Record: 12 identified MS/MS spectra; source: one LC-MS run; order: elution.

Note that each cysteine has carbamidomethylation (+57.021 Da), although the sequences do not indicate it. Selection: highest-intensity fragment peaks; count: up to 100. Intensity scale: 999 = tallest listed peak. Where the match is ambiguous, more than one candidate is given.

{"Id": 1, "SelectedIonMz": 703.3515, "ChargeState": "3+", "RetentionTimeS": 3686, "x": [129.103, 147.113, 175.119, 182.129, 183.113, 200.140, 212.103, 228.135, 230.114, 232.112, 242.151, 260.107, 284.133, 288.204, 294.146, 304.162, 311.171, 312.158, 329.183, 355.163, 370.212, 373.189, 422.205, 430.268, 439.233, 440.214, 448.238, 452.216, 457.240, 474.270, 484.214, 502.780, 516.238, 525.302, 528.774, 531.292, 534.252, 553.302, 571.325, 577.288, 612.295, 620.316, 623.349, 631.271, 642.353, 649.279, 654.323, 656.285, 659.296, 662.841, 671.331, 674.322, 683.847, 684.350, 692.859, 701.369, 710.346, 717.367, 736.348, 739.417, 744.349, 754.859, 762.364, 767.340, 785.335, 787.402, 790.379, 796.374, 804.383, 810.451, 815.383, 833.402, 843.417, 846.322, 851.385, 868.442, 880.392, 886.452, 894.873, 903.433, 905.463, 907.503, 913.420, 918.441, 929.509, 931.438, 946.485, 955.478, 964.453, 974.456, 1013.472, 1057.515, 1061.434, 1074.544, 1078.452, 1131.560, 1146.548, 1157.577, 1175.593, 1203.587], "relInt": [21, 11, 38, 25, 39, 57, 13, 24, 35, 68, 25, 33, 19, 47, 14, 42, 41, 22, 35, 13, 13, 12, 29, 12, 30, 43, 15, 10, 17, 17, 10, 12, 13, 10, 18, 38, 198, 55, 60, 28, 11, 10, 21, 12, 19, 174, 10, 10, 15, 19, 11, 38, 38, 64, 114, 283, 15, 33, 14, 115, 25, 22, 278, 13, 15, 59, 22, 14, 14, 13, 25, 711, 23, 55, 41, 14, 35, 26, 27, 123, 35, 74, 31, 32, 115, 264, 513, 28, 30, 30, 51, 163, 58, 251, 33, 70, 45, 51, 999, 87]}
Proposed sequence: CVIQVAAYGSKPAADEATEK
Match probability: 0.90
Runners-up: none found
Identified fragments: y1 (147.113), y4 (448.238), y5 (577.288), y9 (931.438), y11 (1146.548), y12 (1203.587), y15^2+ (754.859), y16^2+ (804.383), y17^2+ (868.442), b2 (260.107), b3 (373.189), b8 (905.463), y1-H2O (129.103), y9-H2O (913.420), y14-H2O^2+ (710.346), b4-NH3 (484.214), b6-NH3 (654.323), a2 (232.112)

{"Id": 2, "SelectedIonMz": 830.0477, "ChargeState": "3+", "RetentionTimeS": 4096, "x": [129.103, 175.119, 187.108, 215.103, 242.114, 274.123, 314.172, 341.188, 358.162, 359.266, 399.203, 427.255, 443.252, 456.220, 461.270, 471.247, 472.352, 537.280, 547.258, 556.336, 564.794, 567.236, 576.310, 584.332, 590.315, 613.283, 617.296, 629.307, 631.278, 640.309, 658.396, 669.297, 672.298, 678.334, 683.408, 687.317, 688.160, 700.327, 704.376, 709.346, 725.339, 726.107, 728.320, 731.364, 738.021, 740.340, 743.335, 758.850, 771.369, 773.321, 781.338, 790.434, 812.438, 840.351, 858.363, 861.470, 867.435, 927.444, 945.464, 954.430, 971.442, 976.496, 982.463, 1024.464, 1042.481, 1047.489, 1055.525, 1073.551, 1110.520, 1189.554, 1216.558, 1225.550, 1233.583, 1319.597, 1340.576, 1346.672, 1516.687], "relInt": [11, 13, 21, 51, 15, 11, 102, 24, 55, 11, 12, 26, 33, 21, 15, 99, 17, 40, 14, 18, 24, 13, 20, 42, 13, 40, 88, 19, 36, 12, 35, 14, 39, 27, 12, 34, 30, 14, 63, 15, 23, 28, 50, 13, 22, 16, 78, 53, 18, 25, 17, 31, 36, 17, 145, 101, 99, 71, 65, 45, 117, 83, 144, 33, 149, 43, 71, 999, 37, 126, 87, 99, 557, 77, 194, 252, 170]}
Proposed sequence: SATVNQGEGQPTEFAIDATDDGHK
Match probability: 0.90
Runners-up: none found
Identified fragments: y3 (341.188), y4 (456.220), y6 (672.298), y7 (743.335), y8 (858.363), y9 (971.442), y10 (1042.481), y11 (1189.554), y14 (1516.687), y14^2+ (758.850), y1-H2O (129.103), y8-H2O (840.351), y10-H2O (1024.464), b3-H2O (242.114), b7-H2O (640.309), b10-H2O (954.430)
Probable second peptide in the scan: DVVICPDASLEDAKK [z=2] - b2 (215.103), b3 (314.172), b4 (427.255), y4 (461.270), y5 (590.315), y7 (790.434), y8 (861.470), y9 (976.496), y10 (1073.551), y11 (1233.583)

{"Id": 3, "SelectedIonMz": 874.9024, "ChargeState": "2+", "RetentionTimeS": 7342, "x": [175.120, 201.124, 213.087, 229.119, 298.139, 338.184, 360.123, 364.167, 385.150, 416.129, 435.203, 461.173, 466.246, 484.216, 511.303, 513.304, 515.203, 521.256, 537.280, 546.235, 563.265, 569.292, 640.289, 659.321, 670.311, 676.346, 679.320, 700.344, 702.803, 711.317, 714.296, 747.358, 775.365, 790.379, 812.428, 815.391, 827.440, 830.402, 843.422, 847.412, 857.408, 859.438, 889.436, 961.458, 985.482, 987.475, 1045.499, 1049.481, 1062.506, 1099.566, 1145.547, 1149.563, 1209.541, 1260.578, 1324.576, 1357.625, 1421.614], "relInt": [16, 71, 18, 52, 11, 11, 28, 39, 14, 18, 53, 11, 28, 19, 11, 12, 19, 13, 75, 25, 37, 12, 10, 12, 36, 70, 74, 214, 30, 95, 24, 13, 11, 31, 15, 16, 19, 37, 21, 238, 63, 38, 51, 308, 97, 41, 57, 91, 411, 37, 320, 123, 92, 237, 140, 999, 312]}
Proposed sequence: DLVPDM[+15.9949]TNFYAQYR
Match probability: 0.99
Runners-up: none found
Identified fragments: y1 (175.120), y2 (338.184), y3 (466.246), y4 (537.280), y5 (700.344), y6 (847.412), y7 (961.458), y8 (1062.506), y9 (1209.541), y10 (1324.576), y11 (1421.614), y11^2+ (711.317), b2 (229.119), y9-CH4SO (1145.547), y10-CH4SO (1260.578), y11-CH4SO (1357.625), y11-CH4SO^2+ (679.320), y11-NH3^2+ (702.803), a2 (201.124), int. PD (213.087), int. PDM[+15.9949] (360.123), int. PDM[+15.9949]T (461.173)

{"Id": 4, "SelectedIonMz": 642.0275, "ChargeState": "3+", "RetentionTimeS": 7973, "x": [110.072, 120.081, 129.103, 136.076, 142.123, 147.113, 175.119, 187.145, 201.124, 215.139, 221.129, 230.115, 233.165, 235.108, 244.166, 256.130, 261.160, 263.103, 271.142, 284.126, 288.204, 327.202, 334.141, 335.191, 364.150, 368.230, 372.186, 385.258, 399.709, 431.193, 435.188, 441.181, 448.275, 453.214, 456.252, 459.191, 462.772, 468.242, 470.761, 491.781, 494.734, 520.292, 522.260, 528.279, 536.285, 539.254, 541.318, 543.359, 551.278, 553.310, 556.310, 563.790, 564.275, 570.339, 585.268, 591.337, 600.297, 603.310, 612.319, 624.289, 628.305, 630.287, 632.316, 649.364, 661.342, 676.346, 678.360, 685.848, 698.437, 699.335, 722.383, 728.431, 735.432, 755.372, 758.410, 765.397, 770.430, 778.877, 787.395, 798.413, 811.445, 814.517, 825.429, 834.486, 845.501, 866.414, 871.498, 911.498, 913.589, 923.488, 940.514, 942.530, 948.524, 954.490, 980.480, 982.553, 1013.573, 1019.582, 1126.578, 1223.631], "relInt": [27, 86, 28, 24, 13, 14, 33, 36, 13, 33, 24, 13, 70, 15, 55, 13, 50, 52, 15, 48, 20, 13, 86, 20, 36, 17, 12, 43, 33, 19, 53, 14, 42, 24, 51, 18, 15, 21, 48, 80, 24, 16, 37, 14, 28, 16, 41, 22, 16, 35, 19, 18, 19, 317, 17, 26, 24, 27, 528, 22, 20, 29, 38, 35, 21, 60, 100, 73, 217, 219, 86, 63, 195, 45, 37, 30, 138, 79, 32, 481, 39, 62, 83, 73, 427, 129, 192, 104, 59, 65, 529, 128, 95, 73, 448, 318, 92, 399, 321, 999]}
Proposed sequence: RAEEAAAVIAATQASVPIR
Match probability: 0.98
Runners-up: none found
Identified fragments: y1 (175.119), y2 (288.204), y3 (385.258), y8 (871.498), y9 (942.530), y10 (1013.573), b6 (628.305), b7 (699.335), b8 (798.413), b8^2+ (399.709), b9 (911.498), b9^2+ (456.252), y3-NH3 (368.230), y9-H2O^2+ (462.772), b4-NH3^2+ (235.108), b5-H2O (539.254)

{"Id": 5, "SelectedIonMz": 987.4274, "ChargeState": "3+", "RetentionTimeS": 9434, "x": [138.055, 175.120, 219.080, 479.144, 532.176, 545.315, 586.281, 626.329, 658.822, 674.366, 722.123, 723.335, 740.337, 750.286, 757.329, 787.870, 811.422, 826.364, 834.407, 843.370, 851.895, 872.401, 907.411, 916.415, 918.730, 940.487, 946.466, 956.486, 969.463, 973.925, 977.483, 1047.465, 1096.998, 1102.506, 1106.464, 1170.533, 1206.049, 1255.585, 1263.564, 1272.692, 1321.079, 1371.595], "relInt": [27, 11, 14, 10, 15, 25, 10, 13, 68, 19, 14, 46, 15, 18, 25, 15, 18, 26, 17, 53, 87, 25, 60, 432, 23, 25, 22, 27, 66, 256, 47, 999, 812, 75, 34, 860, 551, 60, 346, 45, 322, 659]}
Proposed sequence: AM[+15.9949]TDDAFVFDEQEEGRDQGEEAIWR
Match probability: 0.99
Runners-up: none found
Identified fragments: y1 (175.120), y4 (545.315), y5 (674.366), y11^2+ (658.822), y13^2+ (787.870), y14^2+ (851.895), y15^2+ (916.415), y16^2+ (973.925), y17^2+ (1047.465), y18^2+ (1096.998), y19^2+ (1170.533), y20^2+ (1206.049), y21^2+ (1263.564), y22^2+ (1321.079), y23^2+ (1371.595), b2 (219.080), y15-H2O^2+ (907.411), b5-H2O (532.176), int. M[+15.9949]TDD (479.144)

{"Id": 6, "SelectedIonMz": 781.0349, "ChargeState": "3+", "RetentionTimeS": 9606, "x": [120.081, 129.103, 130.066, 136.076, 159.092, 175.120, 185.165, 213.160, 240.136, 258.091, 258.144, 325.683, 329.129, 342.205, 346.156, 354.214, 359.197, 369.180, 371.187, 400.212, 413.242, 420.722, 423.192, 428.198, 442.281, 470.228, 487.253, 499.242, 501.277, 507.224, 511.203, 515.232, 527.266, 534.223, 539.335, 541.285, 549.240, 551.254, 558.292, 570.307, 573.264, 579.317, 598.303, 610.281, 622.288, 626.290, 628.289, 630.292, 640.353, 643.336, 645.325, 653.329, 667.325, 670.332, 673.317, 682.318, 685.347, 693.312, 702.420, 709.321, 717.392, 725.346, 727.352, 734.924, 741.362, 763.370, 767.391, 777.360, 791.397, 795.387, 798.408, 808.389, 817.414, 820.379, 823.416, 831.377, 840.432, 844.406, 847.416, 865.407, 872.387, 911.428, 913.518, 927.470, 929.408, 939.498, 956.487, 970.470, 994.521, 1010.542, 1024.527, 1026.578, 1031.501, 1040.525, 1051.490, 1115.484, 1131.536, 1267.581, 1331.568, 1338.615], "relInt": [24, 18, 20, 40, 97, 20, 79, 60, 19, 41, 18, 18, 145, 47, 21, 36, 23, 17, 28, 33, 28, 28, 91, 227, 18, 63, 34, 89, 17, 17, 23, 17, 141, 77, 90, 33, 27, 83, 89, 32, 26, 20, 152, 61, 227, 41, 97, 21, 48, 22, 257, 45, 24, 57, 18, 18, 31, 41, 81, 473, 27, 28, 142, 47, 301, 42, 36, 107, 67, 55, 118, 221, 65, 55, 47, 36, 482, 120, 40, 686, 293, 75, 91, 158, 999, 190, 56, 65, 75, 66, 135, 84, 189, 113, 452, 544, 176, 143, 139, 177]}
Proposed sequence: LVEAPCAVVASEWGYSAQM[+15.9949]EK
Match probability: 0.99
Runners-up: none found
Identified fragments: y3 (423.192), y4 (551.254), y5 (622.288), y6 (709.321), y7 (872.387), y8 (929.408), y9 (1115.484), y11 (1331.568), b2 (213.160), b3 (342.205), b4 (413.242), b6 (670.332), b7 (741.362), b8 (840.432), b9 (939.498), b10 (1010.542), y1-H2O (129.103), y2-H2O (258.144), y2-NH3^2+ (130.066), y3-CH4SO (359.197), y4-CH4SO (487.253), y4-NH3 (534.223), y5-CH4SO (558.292), y6-CH4SO (645.325), y6-H2O^2+ (346.156), y7-CH4SO (808.389), y8-CH4SO (865.407), y9-CH4SO (1051.490), y9-H2O^2+ (549.240), a2 (185.165), int. PC (258.091), int. APC (329.129), int. PCAV (428.198), int. PCAVV (527.266), int. PCAVVA (598.303), immonium Y (136.076), immonium W (159.092)

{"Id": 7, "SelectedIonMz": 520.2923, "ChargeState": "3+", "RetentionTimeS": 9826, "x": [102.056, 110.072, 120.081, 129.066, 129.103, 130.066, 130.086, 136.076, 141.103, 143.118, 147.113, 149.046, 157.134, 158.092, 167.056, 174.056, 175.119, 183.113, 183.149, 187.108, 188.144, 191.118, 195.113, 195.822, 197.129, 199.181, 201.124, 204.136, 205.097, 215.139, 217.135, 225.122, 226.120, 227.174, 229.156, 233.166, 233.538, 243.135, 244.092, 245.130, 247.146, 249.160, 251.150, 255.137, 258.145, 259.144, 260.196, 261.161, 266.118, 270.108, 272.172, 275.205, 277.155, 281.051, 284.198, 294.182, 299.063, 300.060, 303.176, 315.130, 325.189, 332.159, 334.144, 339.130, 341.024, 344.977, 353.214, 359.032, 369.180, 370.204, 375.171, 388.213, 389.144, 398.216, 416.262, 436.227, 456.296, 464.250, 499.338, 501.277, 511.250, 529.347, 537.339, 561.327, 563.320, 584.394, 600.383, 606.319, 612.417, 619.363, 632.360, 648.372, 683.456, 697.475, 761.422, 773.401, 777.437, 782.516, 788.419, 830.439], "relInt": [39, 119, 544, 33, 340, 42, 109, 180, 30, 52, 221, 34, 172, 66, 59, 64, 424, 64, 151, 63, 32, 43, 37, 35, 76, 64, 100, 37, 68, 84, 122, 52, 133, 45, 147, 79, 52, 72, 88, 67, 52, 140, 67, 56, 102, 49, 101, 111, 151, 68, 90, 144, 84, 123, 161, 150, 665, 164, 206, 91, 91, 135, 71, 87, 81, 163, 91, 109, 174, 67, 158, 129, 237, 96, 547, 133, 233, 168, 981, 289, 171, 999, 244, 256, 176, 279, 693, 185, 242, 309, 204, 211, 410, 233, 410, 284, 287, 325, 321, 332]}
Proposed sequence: AIVVFGENEALLQR
Match probability: 0.99
Runners-up: none found
Identified fragments: y1 (175.119), y2 (303.176), y3 (416.262), y4 (529.347), y5 (600.383), b3 (284.198), b8 (830.439), y1-NH3 (158.092), a2 (157.134), int. NEA (315.130), immonium E (102.056), immonium F (120.081)

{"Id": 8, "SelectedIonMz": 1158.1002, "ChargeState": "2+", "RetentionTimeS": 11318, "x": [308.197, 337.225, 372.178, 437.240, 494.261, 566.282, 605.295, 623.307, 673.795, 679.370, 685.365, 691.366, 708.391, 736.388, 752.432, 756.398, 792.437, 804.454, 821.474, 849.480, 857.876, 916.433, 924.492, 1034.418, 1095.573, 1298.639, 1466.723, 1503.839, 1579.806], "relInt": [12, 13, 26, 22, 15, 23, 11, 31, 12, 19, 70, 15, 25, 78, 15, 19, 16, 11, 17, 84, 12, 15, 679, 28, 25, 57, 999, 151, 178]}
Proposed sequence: GPPIEELLPASTADPAAPNLEGR
Match probability: 0.90
Runners-up: none found
Identified fragments: y6 (685.365), y7 (756.398), y9 (924.492), y13 (1298.639), y15 (1466.723), y16 (1579.806), b5 (494.261), b6 (623.307), b7 (736.388), b8 (849.480), b6-H2O (605.295), a7 (708.391), a8 (821.474), int. PPI (308.197), int. IEE (372.178), int. PPIE (437.240), int. PPIEE (566.282), int. PPIEEL (679.370)

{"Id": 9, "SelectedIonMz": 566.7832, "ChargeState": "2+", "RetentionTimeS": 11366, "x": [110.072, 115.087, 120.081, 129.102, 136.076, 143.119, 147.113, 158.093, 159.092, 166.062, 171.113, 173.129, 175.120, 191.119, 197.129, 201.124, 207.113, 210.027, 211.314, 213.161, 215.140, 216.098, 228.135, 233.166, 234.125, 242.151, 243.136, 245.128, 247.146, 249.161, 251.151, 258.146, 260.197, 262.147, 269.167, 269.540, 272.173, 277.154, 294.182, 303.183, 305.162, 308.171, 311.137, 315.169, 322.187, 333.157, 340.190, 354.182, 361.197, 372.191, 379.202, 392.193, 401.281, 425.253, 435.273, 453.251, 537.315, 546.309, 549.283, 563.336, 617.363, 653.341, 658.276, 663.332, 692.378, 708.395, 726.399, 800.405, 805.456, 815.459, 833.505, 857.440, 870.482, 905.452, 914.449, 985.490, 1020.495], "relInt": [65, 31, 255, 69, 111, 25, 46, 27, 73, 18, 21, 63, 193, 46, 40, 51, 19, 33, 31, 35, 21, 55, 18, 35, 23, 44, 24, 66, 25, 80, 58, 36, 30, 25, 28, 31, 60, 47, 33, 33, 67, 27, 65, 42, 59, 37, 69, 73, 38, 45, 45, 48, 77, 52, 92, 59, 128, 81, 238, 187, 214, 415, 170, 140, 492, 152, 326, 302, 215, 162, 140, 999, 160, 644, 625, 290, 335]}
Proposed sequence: FANFSPFFR
Match probability: 0.99
Runners-up: none found
Identified fragments: y1 (175.120), y2 (322.187), y5 (653.341), y6 (800.405), y7 (914.449), y8 (985.490), b3 (333.157), y1-NH3 (158.093), y4-NH3 (549.283), y6-NH3^2+ (392.193), a2 (191.119), a3 (305.162), immonium F (120.081)

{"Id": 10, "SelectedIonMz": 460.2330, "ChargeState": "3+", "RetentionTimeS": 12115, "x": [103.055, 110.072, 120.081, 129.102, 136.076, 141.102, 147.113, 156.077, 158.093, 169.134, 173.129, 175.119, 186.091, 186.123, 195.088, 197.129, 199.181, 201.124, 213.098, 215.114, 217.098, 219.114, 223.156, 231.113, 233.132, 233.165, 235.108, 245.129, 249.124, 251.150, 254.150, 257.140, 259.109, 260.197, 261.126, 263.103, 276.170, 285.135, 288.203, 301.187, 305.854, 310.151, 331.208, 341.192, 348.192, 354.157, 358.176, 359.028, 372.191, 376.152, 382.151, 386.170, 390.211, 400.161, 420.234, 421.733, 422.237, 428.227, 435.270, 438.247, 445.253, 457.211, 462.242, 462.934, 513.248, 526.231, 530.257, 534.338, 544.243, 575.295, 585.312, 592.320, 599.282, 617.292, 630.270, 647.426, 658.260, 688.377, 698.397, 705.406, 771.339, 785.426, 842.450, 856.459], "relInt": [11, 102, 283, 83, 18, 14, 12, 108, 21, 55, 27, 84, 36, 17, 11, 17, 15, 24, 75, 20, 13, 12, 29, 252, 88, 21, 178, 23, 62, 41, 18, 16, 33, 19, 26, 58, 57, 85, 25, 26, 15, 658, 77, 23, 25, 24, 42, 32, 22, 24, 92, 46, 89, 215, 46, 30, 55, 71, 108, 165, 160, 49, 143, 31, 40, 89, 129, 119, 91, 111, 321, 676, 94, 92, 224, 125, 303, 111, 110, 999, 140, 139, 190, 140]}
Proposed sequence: M[+15.9949]LDFASLFKPGH
Match probability: 0.99
Runners-up: none found
Identified fragments: y1 (156.077), y2 (213.098), y3 (310.151), y4 (438.247), y5 (585.312), y6 (698.397), y7 (785.426), y8 (856.459), b2 (261.126), b3 (376.152), y2-H2O (195.088), y4-H2O (420.234), y6-NH3^2+ (341.192), b2-CH4SO (197.129), b5-CH4SO (530.257), b6-CH4SO (617.292), b10-NH3^2+ (575.295), a2 (233.132), int. SLF (348.192), immonium H (110.072), immonium F (120.081)
Probable second peptide in the scan: EFDFHLFNVGR [z=3] - y1 (175.119), y3 (331.208), y4 (445.253), y5 (592.320), y6 (705.406)

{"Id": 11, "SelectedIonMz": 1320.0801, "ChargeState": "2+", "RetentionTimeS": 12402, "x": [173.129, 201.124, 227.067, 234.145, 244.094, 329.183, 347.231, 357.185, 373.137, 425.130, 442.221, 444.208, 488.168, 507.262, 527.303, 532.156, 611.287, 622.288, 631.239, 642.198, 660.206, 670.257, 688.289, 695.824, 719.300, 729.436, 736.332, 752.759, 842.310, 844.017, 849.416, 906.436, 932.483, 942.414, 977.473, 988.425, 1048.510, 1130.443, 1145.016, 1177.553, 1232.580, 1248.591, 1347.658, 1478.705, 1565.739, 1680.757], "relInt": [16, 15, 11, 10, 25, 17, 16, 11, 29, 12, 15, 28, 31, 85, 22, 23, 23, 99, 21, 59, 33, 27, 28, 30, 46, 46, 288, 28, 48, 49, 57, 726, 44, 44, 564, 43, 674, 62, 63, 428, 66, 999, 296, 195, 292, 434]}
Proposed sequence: SLQDEDGDVDSMVAEAAGLNDCLSK
Match probability: 0.99
Runners-up: none found
Identified fragments: y2 (234.145), y3 (347.231), y4 (507.262), y5 (622.288), y6 (736.332), y7 (849.416), y8 (906.436), y9 (977.473), y10 (1048.510), y11 (1177.553), y12 (1248.591), y13 (1347.658), y14 (1478.705), y15 (1565.739), y16 (1680.757), b2 (201.124), b3 (329.183), b4 (444.208), y6-NH3 (719.300), b8-H2O (842.310), a2 (173.129), int. QD (244.094), int. QDE (373.137)

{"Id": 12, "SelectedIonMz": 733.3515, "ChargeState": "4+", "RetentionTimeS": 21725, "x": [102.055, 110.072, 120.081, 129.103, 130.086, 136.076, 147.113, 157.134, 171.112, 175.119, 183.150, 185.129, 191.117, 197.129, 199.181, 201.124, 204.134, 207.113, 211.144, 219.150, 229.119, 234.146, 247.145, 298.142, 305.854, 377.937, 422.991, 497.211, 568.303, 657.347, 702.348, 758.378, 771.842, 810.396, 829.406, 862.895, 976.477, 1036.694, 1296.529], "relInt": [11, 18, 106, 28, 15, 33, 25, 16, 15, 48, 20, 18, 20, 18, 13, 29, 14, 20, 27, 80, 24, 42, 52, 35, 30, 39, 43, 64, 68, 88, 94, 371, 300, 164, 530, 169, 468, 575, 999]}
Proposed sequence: FVGTSTHPEDNIEDLVEAFAYFDVSK
Match probability: 0.90
Runners-up: none found
Identified fragments: y1 (147.113), y2 (234.146), y6 (758.378), y7 (829.406), y8 (976.477), b2 (247.145), b14^2+ (771.842), y1-H2O (129.103), y1-NH3 (130.086), a2 (219.150), int. DL-CO (201.124), int. DL (229.119), immonium E (102.055), immonium H (110.072), immonium F (120.081), immonium Y (136.076)

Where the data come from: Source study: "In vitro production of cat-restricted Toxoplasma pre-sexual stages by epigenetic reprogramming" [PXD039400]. Species listed for the study: Homo sapiens and Toxoplasma gondii RH. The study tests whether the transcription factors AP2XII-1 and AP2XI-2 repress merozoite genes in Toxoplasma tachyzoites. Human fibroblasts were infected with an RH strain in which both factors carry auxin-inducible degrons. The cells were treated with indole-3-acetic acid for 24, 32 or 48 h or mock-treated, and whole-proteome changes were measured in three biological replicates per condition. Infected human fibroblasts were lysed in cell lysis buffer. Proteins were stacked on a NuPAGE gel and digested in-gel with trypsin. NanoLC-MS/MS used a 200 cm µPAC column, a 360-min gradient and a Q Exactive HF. Sample details: strain: RH AP2XII-1 mAID / AP2XI-2 mAID; material: infected human foreskin fibroblast cells; genotype: AP2XII-1 and AP2XI-2 conditional double knockdown (auxin-inducible degron); treatment: indole-3-acetic acid (AP2 depletion); time: 48 h; medium: DMEM with 10% fetal bovine serum. Enzyme: trypsin. Instrument = Q Exactive HF.